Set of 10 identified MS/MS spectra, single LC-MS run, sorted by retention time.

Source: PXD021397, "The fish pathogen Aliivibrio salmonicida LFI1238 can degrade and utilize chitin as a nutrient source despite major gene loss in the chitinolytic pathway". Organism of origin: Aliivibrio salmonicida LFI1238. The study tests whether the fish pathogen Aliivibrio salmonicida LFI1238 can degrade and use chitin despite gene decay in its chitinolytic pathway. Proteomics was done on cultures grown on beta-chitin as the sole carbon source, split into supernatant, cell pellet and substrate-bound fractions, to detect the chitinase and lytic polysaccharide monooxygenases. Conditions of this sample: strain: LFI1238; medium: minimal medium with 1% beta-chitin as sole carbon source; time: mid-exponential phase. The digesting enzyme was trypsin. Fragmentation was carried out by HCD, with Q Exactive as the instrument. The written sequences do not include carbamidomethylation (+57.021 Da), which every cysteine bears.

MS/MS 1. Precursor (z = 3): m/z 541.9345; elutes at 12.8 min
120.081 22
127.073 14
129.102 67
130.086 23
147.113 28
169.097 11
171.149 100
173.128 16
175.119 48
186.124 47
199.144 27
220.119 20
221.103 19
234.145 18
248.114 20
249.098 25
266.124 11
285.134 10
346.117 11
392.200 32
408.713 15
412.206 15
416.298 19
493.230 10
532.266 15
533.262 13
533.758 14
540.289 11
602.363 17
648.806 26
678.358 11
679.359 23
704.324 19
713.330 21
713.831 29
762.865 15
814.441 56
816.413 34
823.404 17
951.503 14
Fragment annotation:
- 175.119: y1
- 416.298: y3
- 602.363: y5
- 814.441: y7
- 951.503: y8
- 540.289: y9^2
- 648.806: y11^2
- 713.330: y12^2
- 762.865: y13^2
- 199.144: b2
- 704.324: y12-H2O^2
- 171.149: a2
- 346.117: internal-CGQ
- 713.831: y12^2+i
Match: VVECGQHPDADKLR
Estimated confidence: 0.99
Other possibilities: none

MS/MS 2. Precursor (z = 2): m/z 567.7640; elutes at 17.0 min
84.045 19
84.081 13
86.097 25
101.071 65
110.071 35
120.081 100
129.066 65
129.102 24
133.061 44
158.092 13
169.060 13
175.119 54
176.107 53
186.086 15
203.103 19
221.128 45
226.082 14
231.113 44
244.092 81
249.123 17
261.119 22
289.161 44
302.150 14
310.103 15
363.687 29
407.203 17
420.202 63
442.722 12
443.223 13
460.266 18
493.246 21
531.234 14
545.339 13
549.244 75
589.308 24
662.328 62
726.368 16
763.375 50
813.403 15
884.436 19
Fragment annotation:
- 175.119: y1
- 289.161: y3
- 420.202: y4
- 549.244: y5
- 662.328: y6
- 763.375: y7
- 129.066: b2
- 244.092: b3
- 158.092: y1-NH3
- 531.234: y5-H2O
- 226.082: b3-H2O
- 101.071: a2
- 84.045: Imm-E-H2O
- 86.097: Imm-L/I
Match: GADQTLEMGGR
Estimated confidence: 0.99
Other possibilities: none

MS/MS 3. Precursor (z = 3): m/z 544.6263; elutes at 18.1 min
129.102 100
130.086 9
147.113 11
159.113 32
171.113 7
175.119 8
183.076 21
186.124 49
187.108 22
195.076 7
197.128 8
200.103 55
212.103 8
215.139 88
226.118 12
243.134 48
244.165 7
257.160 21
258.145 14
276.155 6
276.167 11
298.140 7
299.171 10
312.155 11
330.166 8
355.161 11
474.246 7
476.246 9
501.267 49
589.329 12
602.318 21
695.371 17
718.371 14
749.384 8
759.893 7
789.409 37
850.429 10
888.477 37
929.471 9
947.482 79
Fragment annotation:
- 147.113: y1
- 276.155: y2
- 501.267: y4
- 602.318: y5
- 749.384: y6
- 850.429: y7
- 947.482: y8
- 474.246: y8^2
- 695.371: y13^2
- 759.893: y14^2
- 243.134: b2
- 330.166: b3
- 129.102: y1-H2O
- 130.086: y1-NH3
- 258.145: y2-H2O
- 929.471: y8-H2O
- 312.155: b3-H2O
- 215.139: a2
- 159.113: internal-SV-CO
- 171.113: internal-VA
- 186.124: internal-GK
- 187.108: internal-SV
- 226.118: internal-PQ
- 257.160: internal-AGK
- 355.161: internal-PQE
Match: LESVAGKPTFTPQEK
Estimated confidence: 0.99
Other possibilities: none
Likely interfering peptide: AQVAELAETR, charge 2, m/z 544.29; its peaks: y1 175.119, b2 200.103, y2 276.167, b3 299.171, y4 476.246, y5 589.329, y6 718.371, y7 789.409, y8 888.477

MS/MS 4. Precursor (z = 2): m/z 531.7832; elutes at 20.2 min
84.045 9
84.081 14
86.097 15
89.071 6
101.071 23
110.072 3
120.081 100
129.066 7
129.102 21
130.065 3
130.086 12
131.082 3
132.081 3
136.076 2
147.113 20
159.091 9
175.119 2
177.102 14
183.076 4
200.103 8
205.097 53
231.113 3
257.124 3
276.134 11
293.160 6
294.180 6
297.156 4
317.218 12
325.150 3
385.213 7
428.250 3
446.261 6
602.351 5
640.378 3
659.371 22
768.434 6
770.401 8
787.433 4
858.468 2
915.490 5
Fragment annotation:
- 147.113: y1
- 317.218: y3
- 446.261: y4
- 602.351: y6
- 659.371: y7
- 787.433: y8
- 858.468: y9
- 915.490: y10
- 205.097: b2
- 276.134: b3
- 129.102: y1-H2O
- 130.086: y1-NH3
- 428.250: y4-H2O
- 770.401: y8-NH3
- 385.213: y8-H2O^2
- 177.102: a2
- 129.066: internal-GA
- 200.103: internal-AQ
- 257.124: internal-GAQ
- 84.045: Imm-E-H2O
- 84.081: Imm-K-NH3
- 86.097: Imm-L/I
- 101.071: Imm-Q
- 120.081: Imm-F
Match: FGAQGGVEGLK
Estimated confidence: 0.99
Other possibilities: none

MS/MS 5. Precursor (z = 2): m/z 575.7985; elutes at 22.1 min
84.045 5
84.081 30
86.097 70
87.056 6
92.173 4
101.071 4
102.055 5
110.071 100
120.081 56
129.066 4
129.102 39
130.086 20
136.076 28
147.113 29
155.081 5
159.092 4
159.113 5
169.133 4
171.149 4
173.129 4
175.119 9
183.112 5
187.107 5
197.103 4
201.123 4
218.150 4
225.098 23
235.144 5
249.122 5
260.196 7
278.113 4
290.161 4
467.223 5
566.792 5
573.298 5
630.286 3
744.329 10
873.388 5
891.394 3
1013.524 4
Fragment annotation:
- 147.113: y1
- 260.196: y2
- 1013.524: y8
- 225.098: b2
- 467.223: b4
- 630.286: b5
- 744.329: b6
- 891.394: b7
- 129.102: y1-H2O
- 130.086: y1-NH3
- 873.388: b7-H2O
- 197.103: a2
- 566.792: precursor-H2O^2
- 173.129: internal-SI-CO
- 183.112: internal-SI-H2O
- 201.123: internal-SI
- 278.113: internal-YN
- 84.045: Imm-E-H2O
- 84.081: Imm-K-NH3
- 86.097: Imm-L/I
- 87.056: Imm-N
- 102.055: Imm-E
- 110.071: Imm-H
- 120.081: Imm-F
- 136.076: Imm-Y
Match: HSIEYNFIK
Estimated confidence: 0.99
Other possibilities: none

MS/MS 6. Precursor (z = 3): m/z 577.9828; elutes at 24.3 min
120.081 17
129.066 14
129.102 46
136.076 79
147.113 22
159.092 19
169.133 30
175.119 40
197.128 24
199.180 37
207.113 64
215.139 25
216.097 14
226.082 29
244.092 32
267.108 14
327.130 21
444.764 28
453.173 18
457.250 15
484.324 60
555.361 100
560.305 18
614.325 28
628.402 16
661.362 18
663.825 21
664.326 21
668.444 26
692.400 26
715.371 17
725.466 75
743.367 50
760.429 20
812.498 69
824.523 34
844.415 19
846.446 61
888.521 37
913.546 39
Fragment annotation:
- 147.113: y1
- 692.400: y6
- 888.521: y8
- 444.764: y8^2
- 614.325: b5
- 743.367: b6
- 844.415: b7
- 129.102: y1-H2O
- 628.402: y6-CH4SO
- 824.523: y8-CH4SO
- 715.371: a6
Match: LRETNETPVLM[Oxidation]LTAK
Estimated confidence: 0.90
Other possibilities: none
Likely interfering peptide: ENTSGIAPLVR, charge 2, m/z 578.82; its peaks: y1 175.119, b2 244.092, y4 484.324, y5 555.361, y6 668.444, y7 725.466, y8 812.498, y9 913.546

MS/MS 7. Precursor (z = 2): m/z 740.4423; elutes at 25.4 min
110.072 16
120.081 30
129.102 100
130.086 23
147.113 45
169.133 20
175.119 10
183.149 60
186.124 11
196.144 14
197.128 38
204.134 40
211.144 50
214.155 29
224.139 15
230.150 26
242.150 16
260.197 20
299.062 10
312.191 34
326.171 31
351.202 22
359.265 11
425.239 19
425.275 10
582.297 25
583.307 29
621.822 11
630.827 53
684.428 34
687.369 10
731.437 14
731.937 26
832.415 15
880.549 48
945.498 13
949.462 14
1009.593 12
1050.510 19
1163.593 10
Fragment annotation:
- 147.113: y1
- 260.197: y2
- 359.265: y3
- 684.428: y6
- 880.549: y8
- 1009.593: y9
- 242.150: b2
- 129.102: y1-H2O
- 130.086: y1-NH3
- 224.139: b2-H2O
- 326.171: b3-NH3
- 583.307: b5-NH3
- 214.155: a2
- 731.437: precursor-H2O^2
- 425.239: internal-VPVE
Match: QLTKEPVPVEVLK
Estimated confidence: 0.99
Other possibilities: none

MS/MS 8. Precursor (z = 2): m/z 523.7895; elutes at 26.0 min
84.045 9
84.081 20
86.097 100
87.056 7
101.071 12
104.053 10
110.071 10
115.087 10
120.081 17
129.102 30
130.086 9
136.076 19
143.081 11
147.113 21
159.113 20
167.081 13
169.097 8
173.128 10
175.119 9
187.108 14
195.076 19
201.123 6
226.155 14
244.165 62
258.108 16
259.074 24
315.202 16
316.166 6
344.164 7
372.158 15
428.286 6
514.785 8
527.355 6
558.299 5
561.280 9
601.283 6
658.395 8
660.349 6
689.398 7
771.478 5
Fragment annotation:
- 147.113: y1
- 244.165: y2
- 315.202: y3
- 428.286: y4
- 527.355: y5
- 658.395: y6
- 771.478: y7
- 129.102: y1-H2O
- 130.086: y1-NH3
- 226.155: y2-H2O
- 259.074: b2-NH3
- 372.158: b3-NH3
- 601.283: b5-H2O
- 101.071: a1
- 514.785: precursor-H2O^2
- 169.097: internal-AP
- 84.045: Imm-Q-NH3
- 84.081: Imm-K-NH3
- 86.097: Imm-L/I
- 104.053: Imm-M
Match: QM[Oxidation]IMVLAPK
Estimated confidence: 0.90
Other possibilities: none

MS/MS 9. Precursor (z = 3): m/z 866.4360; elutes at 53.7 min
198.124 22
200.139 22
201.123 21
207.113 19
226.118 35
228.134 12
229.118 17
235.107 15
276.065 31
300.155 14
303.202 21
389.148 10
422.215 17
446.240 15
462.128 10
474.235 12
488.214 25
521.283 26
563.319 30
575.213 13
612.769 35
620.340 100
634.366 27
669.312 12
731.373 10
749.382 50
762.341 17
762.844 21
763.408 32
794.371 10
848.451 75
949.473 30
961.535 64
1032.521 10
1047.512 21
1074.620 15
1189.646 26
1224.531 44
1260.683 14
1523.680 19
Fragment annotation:
- 303.202: y3
- 563.319: y5
- 620.340: y6
- 749.382: y7
- 848.451: y8
- 961.535: y9
- 1074.620: y10
- 1189.646: y11
- 1260.683: y12
- 228.134: b2
- 422.215: b4
- 521.283: b5
- 634.366: b6
- 763.408: b7
- 949.473: b9
- 1224.531: b11
- 612.769: b11^2
- 669.312: b12^2
- 1523.680: b14
- 762.341: b14^2
- 731.373: y7-H2O
- 200.139: a2
- 201.123: internal-DL-CO
- 229.118: internal-DL
- 276.065: internal-CD
- 300.155: internal-LEG
- 389.148: internal-CDL
- 462.128: internal-GECD
- 762.844: b14^2+i
Match: NLGHVLEGECDLADIIVEGPYGVK
Estimated confidence: 0.99
Other possibilities: none

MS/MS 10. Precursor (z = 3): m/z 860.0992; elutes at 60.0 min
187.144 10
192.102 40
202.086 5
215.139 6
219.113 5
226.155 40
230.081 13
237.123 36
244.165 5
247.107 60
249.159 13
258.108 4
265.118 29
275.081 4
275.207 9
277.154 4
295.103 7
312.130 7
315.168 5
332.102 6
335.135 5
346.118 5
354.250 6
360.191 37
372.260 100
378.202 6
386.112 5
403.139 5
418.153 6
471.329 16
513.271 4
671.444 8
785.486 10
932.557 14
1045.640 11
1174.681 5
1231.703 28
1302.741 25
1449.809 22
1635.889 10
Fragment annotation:
- 275.207: y2
- 372.260: y3
- 471.329: y4
- 671.444: y6
- 785.486: y7
- 932.557: y8
- 1045.640: y9
- 1174.681: y10
- 1231.703: y11
- 1302.741: y12
- 1449.809: y13
- 1635.889: y14
- 265.118: b2
- 378.202: b3
- 354.250: y3-H2O
- 247.107: b2-H2O
- 360.191: b3-H2O
- 237.123: a2
- 187.144: internal-TL-CO
- 215.139: internal-TL
- 219.113: internal-FA
- 226.155: internal-PK
- 249.159: internal-LY-CO
- 258.108: internal-AGE
- 275.081: internal-NC
- 277.154: internal-LY
- 315.168: internal-NSL
- 332.102: internal-GNC
- 335.135: internal-YGN
- 346.118: internal-NCA
- 403.139: internal-GNCA
- 418.153: internal-CAW
Match: YTLYGNCAWFAGELFNSLVPKK
Estimated confidence: 0.99
Other possibilities: none